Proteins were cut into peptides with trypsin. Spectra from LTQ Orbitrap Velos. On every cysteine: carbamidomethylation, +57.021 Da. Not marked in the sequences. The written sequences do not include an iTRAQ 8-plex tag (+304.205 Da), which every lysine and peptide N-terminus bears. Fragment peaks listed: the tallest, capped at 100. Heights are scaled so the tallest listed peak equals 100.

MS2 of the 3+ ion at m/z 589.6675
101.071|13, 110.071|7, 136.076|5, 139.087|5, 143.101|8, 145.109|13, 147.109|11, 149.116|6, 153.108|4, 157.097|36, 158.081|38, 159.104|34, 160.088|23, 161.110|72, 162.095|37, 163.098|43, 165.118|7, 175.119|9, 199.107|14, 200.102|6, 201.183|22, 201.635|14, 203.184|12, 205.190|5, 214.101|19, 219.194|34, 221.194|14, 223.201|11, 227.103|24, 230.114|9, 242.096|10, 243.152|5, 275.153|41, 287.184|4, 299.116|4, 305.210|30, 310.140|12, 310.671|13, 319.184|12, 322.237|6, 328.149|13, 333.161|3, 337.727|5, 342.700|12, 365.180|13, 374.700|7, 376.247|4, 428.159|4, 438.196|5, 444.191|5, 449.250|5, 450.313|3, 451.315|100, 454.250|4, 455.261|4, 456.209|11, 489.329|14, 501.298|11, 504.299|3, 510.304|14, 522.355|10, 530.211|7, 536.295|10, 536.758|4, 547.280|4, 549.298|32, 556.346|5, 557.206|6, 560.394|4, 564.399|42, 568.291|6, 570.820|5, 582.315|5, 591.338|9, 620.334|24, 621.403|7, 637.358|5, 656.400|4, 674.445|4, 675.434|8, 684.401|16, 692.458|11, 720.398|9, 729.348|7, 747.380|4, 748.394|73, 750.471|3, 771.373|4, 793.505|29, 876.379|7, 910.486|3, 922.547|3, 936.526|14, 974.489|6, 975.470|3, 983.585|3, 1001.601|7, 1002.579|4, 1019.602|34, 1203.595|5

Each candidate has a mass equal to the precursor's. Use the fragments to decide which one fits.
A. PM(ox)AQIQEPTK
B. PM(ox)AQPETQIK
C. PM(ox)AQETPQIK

Option: B; peptide: PM(ox)AQPETQIK.

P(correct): 98%
Annotation: 451.315 [y1]; 564.399 [y2]; 692.458 [y3]; 793.505 [y4]; 922.547 [y5]; 1019.602 [y6]; 510.304 [y6++]; 549.298 [b2]; 620.334 [b3]; 748.394 [b4]; 974.489 [b6]; 1203.595 [b8]; 674.445 [y3-H2O]; 675.434 [y3-NH3]; 1002.579 [y6-NH3]; 501.298 [y6-H2O++]; 910.486 [b6-CH4SO]; 720.398 [a4]; 310.140 [internal-PET-H2O]; 328.149 [internal-PET]; 444.191 [internal-M(ox)AQP]; 456.209 [internal-QPET]; 101.071 [Q immonium]; 305.210 [cleaved tag]